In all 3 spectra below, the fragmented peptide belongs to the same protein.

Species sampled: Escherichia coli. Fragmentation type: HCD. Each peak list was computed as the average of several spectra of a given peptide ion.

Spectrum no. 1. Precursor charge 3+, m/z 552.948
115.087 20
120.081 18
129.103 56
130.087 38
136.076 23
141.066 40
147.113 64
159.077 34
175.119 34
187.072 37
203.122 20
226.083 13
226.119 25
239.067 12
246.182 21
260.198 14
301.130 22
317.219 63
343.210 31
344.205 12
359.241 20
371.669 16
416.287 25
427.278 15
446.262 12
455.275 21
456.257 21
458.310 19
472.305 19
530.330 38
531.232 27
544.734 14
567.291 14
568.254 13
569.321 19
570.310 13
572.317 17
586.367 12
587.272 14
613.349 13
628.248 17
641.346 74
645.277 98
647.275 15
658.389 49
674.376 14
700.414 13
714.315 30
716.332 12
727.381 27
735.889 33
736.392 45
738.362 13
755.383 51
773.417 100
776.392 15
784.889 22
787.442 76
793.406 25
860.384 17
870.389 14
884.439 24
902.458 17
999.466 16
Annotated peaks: 129.103: y1-18, 130.087: y1-17, 147.113: y1, 159.077: a2, 187.072: b2, 260.198: y2, 317.219: y3, 416.287: y4, 455.275: internal LRGQ, 456.257: b4, 530.330: y5, 658.389: y6, 727.381: y13-17(2+), 735.889: y13(2+), 736.392: y13(2+) iso1, 755.383: b7, 773.417: y7, 784.889: y14-17(2+), 793.406: y14(2+), 902.458: y8
Proposed peptide: ADLRGQNEDQNVGIK
ID confidence: near certain, 99%
Not ruled out: -

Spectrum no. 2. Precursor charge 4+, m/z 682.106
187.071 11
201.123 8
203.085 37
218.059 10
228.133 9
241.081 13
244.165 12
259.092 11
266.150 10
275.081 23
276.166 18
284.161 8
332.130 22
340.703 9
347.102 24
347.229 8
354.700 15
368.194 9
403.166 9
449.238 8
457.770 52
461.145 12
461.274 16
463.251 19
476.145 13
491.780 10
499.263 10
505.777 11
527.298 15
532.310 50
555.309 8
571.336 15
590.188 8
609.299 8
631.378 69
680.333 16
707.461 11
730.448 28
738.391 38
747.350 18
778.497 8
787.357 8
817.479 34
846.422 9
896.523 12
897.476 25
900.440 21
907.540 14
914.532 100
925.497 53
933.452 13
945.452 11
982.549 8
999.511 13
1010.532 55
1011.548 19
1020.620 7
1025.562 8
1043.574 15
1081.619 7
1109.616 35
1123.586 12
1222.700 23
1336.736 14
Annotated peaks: 187.071: internal GE, 201.123: internal TV, 203.085: b2, 218.059: internal C[Carbamidomethyl]G, 228.133: internal LN, 241.081: internal EE-18, 259.092: internal EE, 266.150: internal PSV-18, 275.081: internal NC[Carbamidomethyl], 284.161: internal PSV, 332.130: b3, 347.102: internal C[Carbamidomethyl]GE, 347.229: y3, 403.166: b4, 449.238: b8(2+), 457.770: y9(2+), 461.145: internal NC[Carbamidomethyl]GE, 461.274: y4, 476.145: internal C[Carbamidomethyl]GEE, 505.777: b9(2+), 532.310: y5, 555.309: b10(2+), 631.378: y6, 707.461: internal PLRQIV, 730.448: y7, 817.479: y8, 896.523: y9-18, 914.532: y9, 1025.562: y10-18, 1043.574: y10, 1081.619: a10, 1109.616: b10, 1222.700: b11, 1336.736: b12
Proposed peptide: AMEAPLRQIVLNC[Carbamidomethyl]GEEPSVVANTVK
ID confidence: near certain, 99%
Not ruled out: -

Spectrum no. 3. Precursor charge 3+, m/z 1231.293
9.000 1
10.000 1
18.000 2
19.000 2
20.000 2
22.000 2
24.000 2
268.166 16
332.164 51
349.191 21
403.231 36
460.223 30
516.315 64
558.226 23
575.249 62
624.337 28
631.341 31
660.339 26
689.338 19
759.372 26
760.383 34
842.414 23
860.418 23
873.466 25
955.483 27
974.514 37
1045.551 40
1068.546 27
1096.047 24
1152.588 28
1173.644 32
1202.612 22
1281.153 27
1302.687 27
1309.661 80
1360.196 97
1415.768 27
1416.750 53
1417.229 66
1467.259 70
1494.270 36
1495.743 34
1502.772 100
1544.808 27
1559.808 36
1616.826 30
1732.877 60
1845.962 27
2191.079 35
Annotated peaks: 268.166: b3-64, 332.164: b3, 403.231: y4, 460.223: b4, 516.315: y5, 558.226: b5-17, 575.249: b5, 624.337: b6-64, 631.341: y6, 759.372: b7, 760.383: y7, 842.414: b8-18, 860.418: b8, 873.466: y8, 955.483: b9-18, 974.514: y9, 1045.551: y10, 1096.047: y20(2+), 1152.588: y21(2+), 1173.644: y11, 1281.153: y24(2+), 1302.687: y12, 1309.661: y25(2+), 1360.196: y26(2+), 1415.768: y13, 1467.259: y28(2+), 1494.270: y29-17(2+), 1502.772: y29(2+), 1544.808: y14, 1616.826: y31(2+), 1732.877: y16, 1845.962: y17, 2191.079: y20
Proposed peptide: AM[Oxidation]LQDIATLTGGTVISEEIGMELEKATLEDLGQAK
ID confidence: near certain, 99%
Not ruled out: -

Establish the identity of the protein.
Chaperonin GroEL (groEL, P0A6F5).

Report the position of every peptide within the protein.
AMLQDIATLTGGTVISEEIGMELEKATLEDLGQAK (287-321), ADLRGQNEDQNVGIK (427-441), AMEAPLRQIVLNCGEEPSVVANTVK (446-470).

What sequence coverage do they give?
14% of the protein: 75 of 548 residues.